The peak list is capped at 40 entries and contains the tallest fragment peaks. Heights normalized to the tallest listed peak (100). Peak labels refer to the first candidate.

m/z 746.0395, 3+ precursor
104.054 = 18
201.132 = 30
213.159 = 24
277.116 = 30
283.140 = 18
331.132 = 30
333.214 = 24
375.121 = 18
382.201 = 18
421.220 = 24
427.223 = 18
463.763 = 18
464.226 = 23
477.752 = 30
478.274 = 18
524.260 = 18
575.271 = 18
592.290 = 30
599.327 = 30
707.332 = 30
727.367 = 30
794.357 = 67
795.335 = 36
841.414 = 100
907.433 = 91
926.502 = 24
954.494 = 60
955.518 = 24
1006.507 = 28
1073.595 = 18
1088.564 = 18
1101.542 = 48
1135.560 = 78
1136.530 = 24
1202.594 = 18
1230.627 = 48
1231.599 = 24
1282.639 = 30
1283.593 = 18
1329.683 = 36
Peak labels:
464.226	y3
592.290	y4
707.332	y5
794.357	y6
907.433	y7
1006.507	y8
1135.560	y9
727.367	b6
841.414	b7
954.494	b8
477.752	b8^2+
1230.627	b10
1329.683	b11
575.271	y4-NH3
926.502	a8
213.159	int VL
277.116	int FE
104.054	immonium M
ID: LREEAQNLFEVLSDQMWK [near certain]
Molecular formula: C99H154N26O31S; Precursor mass error: -1.2 ppm; Bonds covered: 10 of 17

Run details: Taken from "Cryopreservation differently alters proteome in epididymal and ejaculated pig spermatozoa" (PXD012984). Sample species: Sus scrofa domesticus. The enzyme used for digestion was trypsin. Mass spectrometer used: TripleTOF 5600.